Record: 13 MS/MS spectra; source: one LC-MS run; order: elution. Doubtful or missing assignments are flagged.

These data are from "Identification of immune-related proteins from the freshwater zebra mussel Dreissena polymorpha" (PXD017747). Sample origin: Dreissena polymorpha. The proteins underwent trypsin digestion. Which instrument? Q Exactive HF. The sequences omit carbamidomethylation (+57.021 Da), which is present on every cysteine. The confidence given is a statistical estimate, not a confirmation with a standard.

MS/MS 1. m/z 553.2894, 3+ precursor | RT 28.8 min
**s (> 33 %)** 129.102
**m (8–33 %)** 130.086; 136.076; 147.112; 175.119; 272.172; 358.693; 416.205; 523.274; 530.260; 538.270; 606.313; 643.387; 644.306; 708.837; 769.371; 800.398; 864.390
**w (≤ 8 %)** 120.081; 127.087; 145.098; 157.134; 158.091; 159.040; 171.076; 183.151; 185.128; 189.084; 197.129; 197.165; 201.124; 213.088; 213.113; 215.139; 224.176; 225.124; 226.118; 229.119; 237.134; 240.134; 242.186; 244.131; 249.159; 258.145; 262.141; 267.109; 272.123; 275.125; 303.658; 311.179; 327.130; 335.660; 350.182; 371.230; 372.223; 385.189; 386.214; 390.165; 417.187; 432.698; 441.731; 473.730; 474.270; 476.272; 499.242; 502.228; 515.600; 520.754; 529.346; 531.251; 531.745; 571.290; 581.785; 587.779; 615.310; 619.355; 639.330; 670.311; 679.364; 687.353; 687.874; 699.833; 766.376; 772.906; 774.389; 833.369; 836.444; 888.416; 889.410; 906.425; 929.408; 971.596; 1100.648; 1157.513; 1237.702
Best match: LKELDIDDQQRER, probability 0.98
Modifications: none | Molecular formula: C68H116N22O26 | Precursor mass error: +2.0 ppm
Labelled peaks:
158.091 → y1-NH3
175.119 → y1
224.176 → b2-H2O
242.186 → b2
350.182 → y5-NH3^2
358.693 → y5^2
371.230 → b3
416.205 → y6^2
530.260 → y8^2
571.290 → y4-NH3
587.779 → y9^2
644.306 → y10^2
699.833 → y11-H2O^2
708.837 → y11^2
929.408 → y7-NH3
1157.513 → y9-NH3

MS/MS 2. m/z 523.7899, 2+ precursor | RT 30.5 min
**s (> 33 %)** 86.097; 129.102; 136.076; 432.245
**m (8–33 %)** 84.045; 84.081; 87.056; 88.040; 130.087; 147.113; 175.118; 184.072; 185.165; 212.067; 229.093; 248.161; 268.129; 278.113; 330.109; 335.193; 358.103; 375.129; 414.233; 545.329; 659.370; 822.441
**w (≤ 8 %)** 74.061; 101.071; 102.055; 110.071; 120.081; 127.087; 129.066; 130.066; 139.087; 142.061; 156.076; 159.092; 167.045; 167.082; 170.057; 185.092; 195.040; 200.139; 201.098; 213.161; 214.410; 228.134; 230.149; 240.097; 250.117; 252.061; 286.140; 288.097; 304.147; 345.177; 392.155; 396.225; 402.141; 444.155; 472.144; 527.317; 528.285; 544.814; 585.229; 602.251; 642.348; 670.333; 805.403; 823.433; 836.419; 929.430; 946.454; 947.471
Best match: SSAGRRPSTK, probability 0.55
Labelled peaks:
74.061 → T immonium
84.081 → K-NH3 immonium
129.102 → y1-H2O
130.087 → y1-NH3
147.113 → y1
230.149 → y2-H2O
248.161 → y2
268.129 → internal PST-H2O
286.140 → internal PST
335.193 → y3
414.233 → y4-H2O
432.245 → y4

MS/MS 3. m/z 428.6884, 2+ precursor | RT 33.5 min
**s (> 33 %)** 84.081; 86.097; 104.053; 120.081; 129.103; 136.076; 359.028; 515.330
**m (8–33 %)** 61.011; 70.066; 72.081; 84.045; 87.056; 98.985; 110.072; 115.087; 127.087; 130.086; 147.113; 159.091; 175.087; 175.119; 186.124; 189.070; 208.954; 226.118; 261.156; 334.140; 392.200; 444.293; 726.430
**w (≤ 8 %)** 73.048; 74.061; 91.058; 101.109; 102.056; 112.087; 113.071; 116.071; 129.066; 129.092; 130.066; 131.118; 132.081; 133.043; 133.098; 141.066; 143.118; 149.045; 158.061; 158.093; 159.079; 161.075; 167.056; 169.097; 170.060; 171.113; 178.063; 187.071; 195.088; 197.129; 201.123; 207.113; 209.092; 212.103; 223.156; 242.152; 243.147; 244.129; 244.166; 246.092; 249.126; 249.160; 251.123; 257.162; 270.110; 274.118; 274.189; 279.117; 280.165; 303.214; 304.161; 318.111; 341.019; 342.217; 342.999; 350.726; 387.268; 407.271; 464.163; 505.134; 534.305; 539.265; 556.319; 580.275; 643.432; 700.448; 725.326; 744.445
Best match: MGEFMNK, probability 0.85
Modifications: none | Molecular formula: C36H57N9O11S2 | Precursor mass error: +0.4 ppm
Labelled peaks:
84.045 → E-H2O immonium
84.081 → K-NH3 immonium
87.056 → N immonium
101.109 → K immonium
102.056 → E immonium
104.053 → M immonium
120.081 → F immonium
129.103 → y1-H2O
130.086 → y1-NH3
147.113 → y1
161.075 → a2
189.070 → b2
243.147 → y2-H2O
244.129 → y2-NH3
261.156 → y2
318.111 → b3
334.140 → internal GEF
392.200 → y3
539.265 → y4
725.326 → y6

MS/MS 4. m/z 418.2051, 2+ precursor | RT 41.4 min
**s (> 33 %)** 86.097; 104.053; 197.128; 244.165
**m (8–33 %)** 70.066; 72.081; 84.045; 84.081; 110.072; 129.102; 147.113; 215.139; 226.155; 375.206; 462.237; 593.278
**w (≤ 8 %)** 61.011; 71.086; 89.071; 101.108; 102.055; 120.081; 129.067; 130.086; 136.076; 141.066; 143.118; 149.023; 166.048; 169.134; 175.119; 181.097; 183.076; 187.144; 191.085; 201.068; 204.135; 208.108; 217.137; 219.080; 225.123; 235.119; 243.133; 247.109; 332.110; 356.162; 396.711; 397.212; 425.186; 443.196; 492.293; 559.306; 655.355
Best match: ELMSMPK, probability 0.90
Modifications: none | Molecular formula: C35H62N8O11S2 | Precursor mass error: -2.7 ppm
Labelled peaks:
70.066 → P immonium
84.045 → E-H2O immonium
84.081 → K-NH3 immonium
86.097 → L/I immonium
101.108 → K immonium
102.055 → a1
104.053 → M immonium
129.102 → y1-H2O
130.086 → y1-NH3
147.113 → y1
191.085 → internal MS-CO
201.068 → internal MS-H2O
215.139 → a2
219.080 → internal MS
225.123 → b2-H2O
226.155 → y2-H2O
243.133 → b2
244.165 → y2
356.162 → b3-H2O
375.206 → y3
443.196 → b4-H2O
462.237 → y4
593.278 → y5

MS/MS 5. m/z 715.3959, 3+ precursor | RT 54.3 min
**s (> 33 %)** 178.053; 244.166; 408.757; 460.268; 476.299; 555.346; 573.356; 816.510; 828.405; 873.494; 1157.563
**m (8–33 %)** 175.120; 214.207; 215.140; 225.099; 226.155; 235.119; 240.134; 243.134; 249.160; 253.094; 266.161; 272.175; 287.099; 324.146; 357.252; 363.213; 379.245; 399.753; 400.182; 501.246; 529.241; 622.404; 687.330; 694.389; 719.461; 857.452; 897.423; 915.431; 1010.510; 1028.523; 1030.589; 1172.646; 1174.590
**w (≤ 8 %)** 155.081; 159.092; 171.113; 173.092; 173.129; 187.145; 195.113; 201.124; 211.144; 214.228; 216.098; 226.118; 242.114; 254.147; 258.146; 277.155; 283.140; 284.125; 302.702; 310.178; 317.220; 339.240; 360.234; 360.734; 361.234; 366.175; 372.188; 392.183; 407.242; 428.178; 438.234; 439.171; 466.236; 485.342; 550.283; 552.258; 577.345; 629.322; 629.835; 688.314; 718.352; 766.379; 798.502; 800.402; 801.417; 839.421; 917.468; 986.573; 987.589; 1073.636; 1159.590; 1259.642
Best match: no reliable match

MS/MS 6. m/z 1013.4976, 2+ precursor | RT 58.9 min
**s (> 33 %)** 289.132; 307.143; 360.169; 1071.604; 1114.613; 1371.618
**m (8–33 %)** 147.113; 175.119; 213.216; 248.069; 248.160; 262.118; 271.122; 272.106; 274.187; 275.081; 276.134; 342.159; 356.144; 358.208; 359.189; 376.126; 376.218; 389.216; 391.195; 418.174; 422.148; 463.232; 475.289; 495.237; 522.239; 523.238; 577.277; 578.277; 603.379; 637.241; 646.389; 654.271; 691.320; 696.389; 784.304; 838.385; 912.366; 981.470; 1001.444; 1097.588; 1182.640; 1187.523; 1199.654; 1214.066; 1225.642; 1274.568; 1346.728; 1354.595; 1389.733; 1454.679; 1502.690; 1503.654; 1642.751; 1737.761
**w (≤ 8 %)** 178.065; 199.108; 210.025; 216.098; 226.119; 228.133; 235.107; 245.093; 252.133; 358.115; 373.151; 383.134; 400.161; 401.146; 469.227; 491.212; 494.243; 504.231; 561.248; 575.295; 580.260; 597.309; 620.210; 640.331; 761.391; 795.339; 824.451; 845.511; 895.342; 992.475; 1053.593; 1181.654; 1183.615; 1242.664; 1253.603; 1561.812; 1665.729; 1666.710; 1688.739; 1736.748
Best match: none found

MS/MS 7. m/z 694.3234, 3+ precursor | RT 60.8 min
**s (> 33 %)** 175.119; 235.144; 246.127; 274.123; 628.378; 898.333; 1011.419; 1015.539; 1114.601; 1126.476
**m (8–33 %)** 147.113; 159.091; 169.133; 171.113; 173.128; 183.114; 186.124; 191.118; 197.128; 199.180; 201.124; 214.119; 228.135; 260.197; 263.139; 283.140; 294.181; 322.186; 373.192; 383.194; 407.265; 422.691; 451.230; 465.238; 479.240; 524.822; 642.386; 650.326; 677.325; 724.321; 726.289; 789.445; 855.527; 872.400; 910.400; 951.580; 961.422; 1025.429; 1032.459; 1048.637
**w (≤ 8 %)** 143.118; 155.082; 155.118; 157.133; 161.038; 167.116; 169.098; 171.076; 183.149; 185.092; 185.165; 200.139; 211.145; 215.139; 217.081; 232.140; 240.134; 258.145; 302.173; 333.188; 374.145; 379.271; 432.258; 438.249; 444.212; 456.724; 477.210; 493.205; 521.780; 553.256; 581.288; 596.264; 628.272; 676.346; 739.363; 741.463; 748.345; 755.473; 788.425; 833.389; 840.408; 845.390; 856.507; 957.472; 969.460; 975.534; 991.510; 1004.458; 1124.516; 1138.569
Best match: AFDKHMNLILGDCDEFR, probability 0.90
Modifications: only the fixed ones | Molecular formula: C90H137N25O28S2 | Precursor mass error: -1.1 ppm
Labelled peaks:
175.119 → y1
191.118 → a2
322.186 → y2
422.691 → b7^2
451.230 → y3
479.240 → b8^2
581.288 → b5-H2O
726.289 → y5
898.333 → y7
957.472 → b8
1011.419 → y8
1124.516 → y9

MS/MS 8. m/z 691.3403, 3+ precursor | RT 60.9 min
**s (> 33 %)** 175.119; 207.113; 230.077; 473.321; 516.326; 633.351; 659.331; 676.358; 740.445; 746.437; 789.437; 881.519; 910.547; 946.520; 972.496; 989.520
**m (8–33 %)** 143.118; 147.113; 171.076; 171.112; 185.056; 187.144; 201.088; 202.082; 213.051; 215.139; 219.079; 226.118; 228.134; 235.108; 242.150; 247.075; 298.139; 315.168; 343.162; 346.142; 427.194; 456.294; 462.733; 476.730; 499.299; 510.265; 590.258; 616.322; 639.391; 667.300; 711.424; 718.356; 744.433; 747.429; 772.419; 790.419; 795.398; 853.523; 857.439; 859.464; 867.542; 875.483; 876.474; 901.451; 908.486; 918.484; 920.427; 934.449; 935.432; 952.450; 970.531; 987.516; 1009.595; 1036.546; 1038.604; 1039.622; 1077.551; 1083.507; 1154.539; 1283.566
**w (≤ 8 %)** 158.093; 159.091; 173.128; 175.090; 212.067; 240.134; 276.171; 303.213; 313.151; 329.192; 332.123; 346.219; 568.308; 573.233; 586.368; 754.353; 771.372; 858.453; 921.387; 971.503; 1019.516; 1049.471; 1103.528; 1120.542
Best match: no confident match

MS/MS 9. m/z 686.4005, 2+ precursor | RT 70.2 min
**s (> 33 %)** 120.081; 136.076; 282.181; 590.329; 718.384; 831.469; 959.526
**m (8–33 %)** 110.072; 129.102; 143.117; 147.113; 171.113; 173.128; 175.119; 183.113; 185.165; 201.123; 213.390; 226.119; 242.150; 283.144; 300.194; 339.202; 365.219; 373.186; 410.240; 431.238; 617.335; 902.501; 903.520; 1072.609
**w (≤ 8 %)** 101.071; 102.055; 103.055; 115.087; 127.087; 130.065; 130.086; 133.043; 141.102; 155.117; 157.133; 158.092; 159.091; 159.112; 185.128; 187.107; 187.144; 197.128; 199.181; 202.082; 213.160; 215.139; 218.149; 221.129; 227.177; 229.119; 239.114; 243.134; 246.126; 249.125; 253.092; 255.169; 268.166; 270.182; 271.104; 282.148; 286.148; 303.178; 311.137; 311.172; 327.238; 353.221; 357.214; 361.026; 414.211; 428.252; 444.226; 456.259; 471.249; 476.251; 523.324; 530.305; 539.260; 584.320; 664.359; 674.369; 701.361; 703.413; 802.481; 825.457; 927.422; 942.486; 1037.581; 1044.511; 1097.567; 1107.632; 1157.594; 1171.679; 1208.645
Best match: no confident match

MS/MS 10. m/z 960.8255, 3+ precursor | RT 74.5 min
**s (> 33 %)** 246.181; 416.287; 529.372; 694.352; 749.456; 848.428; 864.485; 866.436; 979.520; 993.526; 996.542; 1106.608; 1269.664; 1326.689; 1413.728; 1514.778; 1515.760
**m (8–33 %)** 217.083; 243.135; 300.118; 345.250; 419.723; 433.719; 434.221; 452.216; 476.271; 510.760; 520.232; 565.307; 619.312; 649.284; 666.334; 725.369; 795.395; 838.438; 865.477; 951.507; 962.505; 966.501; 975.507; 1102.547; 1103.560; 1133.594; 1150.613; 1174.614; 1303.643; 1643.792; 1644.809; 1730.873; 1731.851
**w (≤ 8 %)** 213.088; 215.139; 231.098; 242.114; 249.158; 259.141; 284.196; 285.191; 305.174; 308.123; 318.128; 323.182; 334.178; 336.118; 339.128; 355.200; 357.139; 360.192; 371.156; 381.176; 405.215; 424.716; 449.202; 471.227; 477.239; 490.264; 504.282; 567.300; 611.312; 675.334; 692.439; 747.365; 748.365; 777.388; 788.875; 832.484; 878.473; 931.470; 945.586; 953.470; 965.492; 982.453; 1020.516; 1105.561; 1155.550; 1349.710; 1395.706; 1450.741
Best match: no peptide assigned

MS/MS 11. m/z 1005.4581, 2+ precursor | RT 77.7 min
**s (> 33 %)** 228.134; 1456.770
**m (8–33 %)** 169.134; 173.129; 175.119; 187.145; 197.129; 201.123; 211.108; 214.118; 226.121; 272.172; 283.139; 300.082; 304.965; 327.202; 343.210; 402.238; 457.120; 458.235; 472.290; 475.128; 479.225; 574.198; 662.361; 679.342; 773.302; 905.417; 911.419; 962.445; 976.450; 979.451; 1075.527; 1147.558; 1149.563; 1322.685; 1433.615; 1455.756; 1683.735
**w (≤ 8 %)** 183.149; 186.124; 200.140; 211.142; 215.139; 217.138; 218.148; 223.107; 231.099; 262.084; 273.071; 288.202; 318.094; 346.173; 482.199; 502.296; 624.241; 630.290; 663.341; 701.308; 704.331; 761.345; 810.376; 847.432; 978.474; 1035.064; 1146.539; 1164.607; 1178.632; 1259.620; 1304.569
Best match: INVSYEDFMTMSIM[Oxidation]NKA, probability 0.98
Modifications: oxidation on M14 | Molecular formula: C86H136N20O29S3 | Precursor mass error: +3.6 ppm
Labelled peaks:
200.140 → a2
201.123 → y2-NH3
211.108 → b2-NH3
218.148 → y2
228.134 → b2
327.202 → b3
479.225 → y4
679.342 → y6
810.376 → y7
847.432 → y8-CH4SO
911.419 → y8
978.474 → y9-CH4SO
1304.569 → y11
1433.615 → y12
1683.735 → y14
Further peaks fit a co-eluting peptide: TDHQPVTEASYVNIPVIALCNTDSPLR (3+), giving y1 175.119, y2 288.202, y4 472.290, b4 482.199, b9 979.451, y13 1455.756

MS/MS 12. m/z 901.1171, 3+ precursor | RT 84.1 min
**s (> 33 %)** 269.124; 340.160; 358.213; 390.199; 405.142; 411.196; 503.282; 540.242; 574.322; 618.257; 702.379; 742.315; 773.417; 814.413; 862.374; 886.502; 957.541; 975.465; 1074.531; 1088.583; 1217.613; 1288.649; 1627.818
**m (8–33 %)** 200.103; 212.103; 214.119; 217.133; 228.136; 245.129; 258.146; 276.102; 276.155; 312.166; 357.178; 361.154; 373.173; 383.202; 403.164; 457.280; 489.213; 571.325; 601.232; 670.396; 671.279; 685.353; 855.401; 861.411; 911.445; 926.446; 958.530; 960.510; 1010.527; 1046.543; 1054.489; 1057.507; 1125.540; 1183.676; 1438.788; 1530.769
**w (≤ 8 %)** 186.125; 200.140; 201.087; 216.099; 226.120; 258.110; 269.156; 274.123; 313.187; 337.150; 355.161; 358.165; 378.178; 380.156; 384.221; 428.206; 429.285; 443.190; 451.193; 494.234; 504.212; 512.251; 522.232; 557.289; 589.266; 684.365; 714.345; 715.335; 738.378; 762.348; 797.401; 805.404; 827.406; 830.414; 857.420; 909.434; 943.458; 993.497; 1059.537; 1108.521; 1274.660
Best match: NVM[Oxidation]QEPFLVPGGGAAEMALAQALNEK, probability 0.99
Modifications: oxidation on M3 | Molecular formula: C117H189N31O38S2 | Precursor mass error: +1.6 ppm
Labelled peaks:
186.125 → a2
200.103 → internal AQ
200.140 → internal LN-CO
201.087 → internal AE
212.103 → internal PGG
214.119 → b2
217.133 → internal PF-CO
228.136 → internal LN
245.129 → internal PF
258.110 → internal QE
258.146 → y2-H2O
269.124 → internal PGGG
276.102 → internal M[Oxidation]Q
276.155 → y2
313.187 → internal LAQ
337.150 → internal QEP-H2O
340.160 → internal PGGGA
355.161 → internal QEP
357.178 → internal LNE
358.213 → internal PFL
361.154 → b3
373.173 → y3-NH3
390.199 → y3
403.164 → internal AAEM
405.142 → internal M[Oxidation]QE
457.280 → internal PFLV
489.213 → b4
503.282 → y4
504.212 → internal VM[Oxidation]QE
557.289 → y5-NH3
574.322 → y5
601.232 → b5-NH3
618.257 → b5
684.365 → y6-H2O
685.353 → y6-NH3
702.379 → y6
773.417 → y7
805.404 → y17-H2O^2
814.413 → y17^2
862.374 → b7
886.502 → y8
957.541 → y9
975.465 → b8
1010.527 → b9-CH4SO
1046.543 → a9
1057.507 → b9-NH3
1074.531 → b9
1088.583 → y10
1217.613 → y11
1288.649 → y12
1530.769 → y16
1627.818 → y17

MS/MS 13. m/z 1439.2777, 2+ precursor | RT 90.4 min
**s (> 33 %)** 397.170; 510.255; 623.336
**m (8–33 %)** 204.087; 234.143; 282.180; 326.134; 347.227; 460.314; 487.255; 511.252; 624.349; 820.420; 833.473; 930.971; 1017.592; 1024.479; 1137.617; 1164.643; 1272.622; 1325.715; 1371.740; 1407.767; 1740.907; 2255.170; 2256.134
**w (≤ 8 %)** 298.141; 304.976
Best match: [Acetyl]-GEPALIASDKISFVENFALSGSAAIISK, probability 0.90
Modifications: acetylation on the N-terminus | Molecular formula: C130H209N31O42 | Precursor mass error: +8.2 ppm
Labelled peaks:
234.143 → y2
282.180 → internal PAL
298.141 → a3
326.134 → b3
347.227 → y3
397.170 → b4
460.314 → y4
510.255 → b5
623.336 → b6
833.473 → y9
930.971 → b17^2
1017.592 → y11
1137.617 → b11
1164.643 → y12
1371.740 → b13
1407.767 → y14
1740.907 → y17
2255.170 → y22